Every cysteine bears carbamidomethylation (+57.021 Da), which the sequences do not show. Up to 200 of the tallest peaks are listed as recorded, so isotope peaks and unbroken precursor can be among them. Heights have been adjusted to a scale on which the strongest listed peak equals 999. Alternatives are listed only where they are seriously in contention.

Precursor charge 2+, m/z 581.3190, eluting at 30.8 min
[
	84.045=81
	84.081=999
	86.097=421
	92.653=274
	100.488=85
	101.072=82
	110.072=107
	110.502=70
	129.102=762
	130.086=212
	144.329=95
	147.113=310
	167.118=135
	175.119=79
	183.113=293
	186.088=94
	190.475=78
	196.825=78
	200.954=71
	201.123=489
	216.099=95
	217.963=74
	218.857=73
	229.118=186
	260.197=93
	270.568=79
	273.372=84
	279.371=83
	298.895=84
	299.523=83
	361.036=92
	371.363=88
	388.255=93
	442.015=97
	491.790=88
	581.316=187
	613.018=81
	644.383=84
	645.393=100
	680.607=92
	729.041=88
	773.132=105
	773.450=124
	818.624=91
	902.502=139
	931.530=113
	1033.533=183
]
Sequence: KMESALNQLK (0.99)
Chemical formula: C49H88N14O16S
Precursor mass error: +0.9 ppm
Bond coverage: 6 of 9
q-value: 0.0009
Protein match: Transaldolase (TALDO1, A0A671TRA6)
Position in protein: 11-20
Peaks accounted for:
84.045: immonium E-18
84.081: immonium K-17
86.097: immonium L/I
101.072: immonium Q
129.102: y1-18
130.086: y1-17
147.113: y1
260.197: y2
388.255: y3
581.316: precursor^2
773.450: y7
902.502: y8
1033.533: y9

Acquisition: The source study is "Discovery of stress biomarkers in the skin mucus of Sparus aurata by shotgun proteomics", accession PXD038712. Source organism: Sparus aurata. Sample details: material: skin mucus; treatment: hypoxia. Cleaved with trypsin. The measurements were made on Q Exactive.